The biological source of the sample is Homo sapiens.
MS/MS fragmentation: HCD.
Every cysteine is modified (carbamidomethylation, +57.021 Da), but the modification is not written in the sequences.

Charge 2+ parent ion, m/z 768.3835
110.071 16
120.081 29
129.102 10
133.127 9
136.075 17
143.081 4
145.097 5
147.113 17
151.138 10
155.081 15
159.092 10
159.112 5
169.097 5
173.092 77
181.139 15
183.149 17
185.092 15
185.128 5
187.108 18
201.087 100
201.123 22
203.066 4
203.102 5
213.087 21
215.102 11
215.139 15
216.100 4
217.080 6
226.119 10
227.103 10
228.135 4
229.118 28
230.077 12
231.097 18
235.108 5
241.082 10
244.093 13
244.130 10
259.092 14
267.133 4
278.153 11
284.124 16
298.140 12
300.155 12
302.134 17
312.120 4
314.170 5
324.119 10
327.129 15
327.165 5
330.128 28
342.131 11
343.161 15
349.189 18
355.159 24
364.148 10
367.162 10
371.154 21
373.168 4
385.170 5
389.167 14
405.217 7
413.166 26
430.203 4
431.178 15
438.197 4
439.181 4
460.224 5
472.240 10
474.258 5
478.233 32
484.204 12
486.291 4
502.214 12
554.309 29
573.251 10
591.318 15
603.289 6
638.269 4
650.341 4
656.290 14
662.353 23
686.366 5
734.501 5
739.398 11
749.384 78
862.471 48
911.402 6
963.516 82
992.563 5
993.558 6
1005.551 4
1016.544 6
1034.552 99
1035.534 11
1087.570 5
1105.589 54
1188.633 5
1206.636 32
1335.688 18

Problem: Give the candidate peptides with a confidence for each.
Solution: AEETAATISAIEAMK - 0.99

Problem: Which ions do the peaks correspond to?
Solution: {"129.10": "y1-H2O", "143.08": "int. AA", "147.11": "y1", "173.09": "a2", "185.13": "int. AI", "201.09": "b2", "201.12": "int. IS", "203.10": "int. ET-CO", "213.09": "int. ET-H2O", "215.14": "int. TI", "226.12": "int. TAA-H2O", "231.10": "int. ET", "241.08": "int. EE-H2O", "244.13": "int. TAA", "259.09": "int. EE", "278.15": "y2", "302.13": "a3", "312.12": "b3-H2O", "314.17": "int. AIE", "330.13": "b3", "349.19": "y3", "373.17": "int. ETAA", "413.17": "b4-H2O", "431.18": "b4", "460.22": "y4-H2O", "478.23": "y4", "484.20": "b5-H2O", "502.21": "b5", "573.25": "b6", "591.32": "y5", "656.29": "b7-H2O", "662.35": "y6", "749.38": "y7", "862.47": "y8", "963.52": "y9", "1016.54": "y10-H2O", "1034.55": "y10", "1087.57": "y11-H2O", "1105.59": "y11", "1188.63": "y12-H2O", "1206.64": "y12", "1335.69": "y13"}

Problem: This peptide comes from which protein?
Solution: Myosin phosphatase Rho-interacting protein (MPRIP, Q6WCQ1), residues 762 to 776.

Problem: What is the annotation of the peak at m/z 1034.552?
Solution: Peak m/z 1034.552 -> y10: the last 10 residues (ATISAIEAMK), charge 1+.

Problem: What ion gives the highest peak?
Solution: The ion at m/z 201.087 is b2, corresponding to the first 2 residues (AE), charge 1+.